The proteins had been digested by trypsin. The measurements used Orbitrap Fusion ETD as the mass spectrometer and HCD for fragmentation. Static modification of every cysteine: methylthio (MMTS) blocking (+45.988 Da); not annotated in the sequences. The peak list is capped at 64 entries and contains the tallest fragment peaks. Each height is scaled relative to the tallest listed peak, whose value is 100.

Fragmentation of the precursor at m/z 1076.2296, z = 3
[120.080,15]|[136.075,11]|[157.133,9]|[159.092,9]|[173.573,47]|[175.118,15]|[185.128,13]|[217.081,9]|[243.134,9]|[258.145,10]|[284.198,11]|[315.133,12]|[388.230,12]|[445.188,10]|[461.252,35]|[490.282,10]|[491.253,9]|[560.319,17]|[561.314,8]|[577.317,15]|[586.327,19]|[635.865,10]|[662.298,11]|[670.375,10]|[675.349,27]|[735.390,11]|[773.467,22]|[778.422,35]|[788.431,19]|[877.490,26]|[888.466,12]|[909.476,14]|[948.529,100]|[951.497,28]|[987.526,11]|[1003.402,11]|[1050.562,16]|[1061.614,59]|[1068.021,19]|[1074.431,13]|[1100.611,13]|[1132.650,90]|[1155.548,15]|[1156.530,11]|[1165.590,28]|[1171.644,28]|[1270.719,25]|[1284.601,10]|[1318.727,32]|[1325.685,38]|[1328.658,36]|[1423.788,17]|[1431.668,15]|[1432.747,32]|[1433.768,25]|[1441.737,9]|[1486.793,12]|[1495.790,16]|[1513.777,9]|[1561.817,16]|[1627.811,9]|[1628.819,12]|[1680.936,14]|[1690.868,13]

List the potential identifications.
- AIVPLHAAPTEAVSEIDALYDVYLDVWQK	0.99

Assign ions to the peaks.
461.25: y3
560.32: y4
675.35: y5
788.43: y6
951.50: y7
1050.56: y8
1165.59: y9
1328.66: y10
1441.74: y11
1627.81: y13
185.13: b2
284.20: b3
773.47: b8
1100.61: b11
1171.64: b12
586.33: b12^2
1270.72: b13
635.87: b13^2
1486.79: b15
258.15: y2-NH3
577.32: b12-H2O^2
670.38: b14-H2O^2
157.13: a2
491.25: internal LYDV
136.08: Y immonium
159.09: W immonium
1628.82: y13 M+1

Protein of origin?
Deoxyribonuclease-1 (Dnase1, P49183), residues 151 to 179.

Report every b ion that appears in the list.
b2, b3, b8, b11, b12, b13 and b15.